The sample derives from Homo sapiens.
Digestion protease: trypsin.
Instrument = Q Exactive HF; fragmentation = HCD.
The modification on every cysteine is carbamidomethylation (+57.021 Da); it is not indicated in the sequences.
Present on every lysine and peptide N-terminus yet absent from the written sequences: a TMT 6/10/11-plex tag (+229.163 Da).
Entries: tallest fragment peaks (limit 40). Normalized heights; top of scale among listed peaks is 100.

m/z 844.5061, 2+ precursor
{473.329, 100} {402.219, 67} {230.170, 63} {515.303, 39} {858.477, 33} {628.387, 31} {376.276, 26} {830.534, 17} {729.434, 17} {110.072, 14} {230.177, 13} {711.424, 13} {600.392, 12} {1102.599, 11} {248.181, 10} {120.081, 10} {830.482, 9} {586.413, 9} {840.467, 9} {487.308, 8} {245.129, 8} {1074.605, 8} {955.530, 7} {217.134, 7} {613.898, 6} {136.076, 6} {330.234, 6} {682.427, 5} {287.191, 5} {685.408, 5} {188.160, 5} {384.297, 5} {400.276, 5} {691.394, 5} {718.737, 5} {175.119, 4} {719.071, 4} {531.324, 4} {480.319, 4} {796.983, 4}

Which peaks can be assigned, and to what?
y_1 +K 376.276, y_2 +P 473.329, y_3 +L 586.413, y_5 +PF 830.534, b_1 +G 287.191, b_2 +D 402.219, b_3 +L 515.303, b_4 +I 628.387, b_5 +T 729.434, b_6 +E 858.477, b_7 +P 955.530, b_8 +F 1102.599, b_5-H2O 711.424, b_6-H2O 840.467, a_3 487.308, a_4 600.392, a_6 830.482, a_8 1074.605, internal-PF-CO 217.134, internal-PF 245.129, imm F 120.081, tag ion 230.170

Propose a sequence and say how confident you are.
{"GDLITEPFLPK": 0.99}

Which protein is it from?
UDP-galactose translocator (SLC35A2, P78381), residues 378 to 388.

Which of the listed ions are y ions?
y1, y2, y3 and y5.